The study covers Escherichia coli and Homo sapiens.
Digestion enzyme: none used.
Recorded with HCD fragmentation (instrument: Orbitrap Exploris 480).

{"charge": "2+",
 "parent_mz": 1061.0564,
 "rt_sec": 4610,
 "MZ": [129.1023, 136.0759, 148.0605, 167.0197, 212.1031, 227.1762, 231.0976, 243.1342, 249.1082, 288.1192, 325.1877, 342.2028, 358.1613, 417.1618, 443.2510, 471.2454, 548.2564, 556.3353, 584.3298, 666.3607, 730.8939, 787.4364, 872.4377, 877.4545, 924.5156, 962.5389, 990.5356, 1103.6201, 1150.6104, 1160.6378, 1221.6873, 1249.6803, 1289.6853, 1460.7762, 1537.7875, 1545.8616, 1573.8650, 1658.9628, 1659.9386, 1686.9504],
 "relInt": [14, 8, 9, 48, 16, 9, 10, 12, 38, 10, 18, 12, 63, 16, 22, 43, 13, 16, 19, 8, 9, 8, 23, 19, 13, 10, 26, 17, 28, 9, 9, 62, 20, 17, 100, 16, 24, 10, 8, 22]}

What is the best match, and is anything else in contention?
  LEDLLPSRPEVPNIIGETE, probability 0.99

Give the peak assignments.
148.0605 y1; 212.1031 PN internal; 227.1762 LL internal; 231.0976 y2-H2O; 243.1342 b2; 249.1082 y2; 288.1192 GET internal; 325.1877 PNI internal; 342.2028 DLL internal; 358.1613 b3; 417.1618 y4-H2O; 443.2510 a4; 471.2454 b4; 548.2564 y5; 556.3353 a5; 584.3298 b5; 666.3607 PSRPEV internal; 730.8939 b13++; 787.4364 b14++; 872.4377 y8; 924.5156 b8; 1150.6104 b10; 1221.6873 a11; 1249.6803 b11; 1460.7762 b13; 1537.7875 y14; 1545.8616 a14; 1573.8650 b14; 1686.9504 b15

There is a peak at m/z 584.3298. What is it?
m/z 584.3298 is due to b5, that is, the first 5 residues (LEDLL), charge 1+.

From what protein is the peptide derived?
DnaJ homolog subfamily A member 2 (DNAJA2, O60884, Homo sapiens), residues 351 to 369.

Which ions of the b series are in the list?
b2, b3, b4, b5, b8, b10, b11, b13, b14 and b15.

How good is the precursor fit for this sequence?
Referenced to the computed m/z of 1061.0573, the error is -0.9 ppm.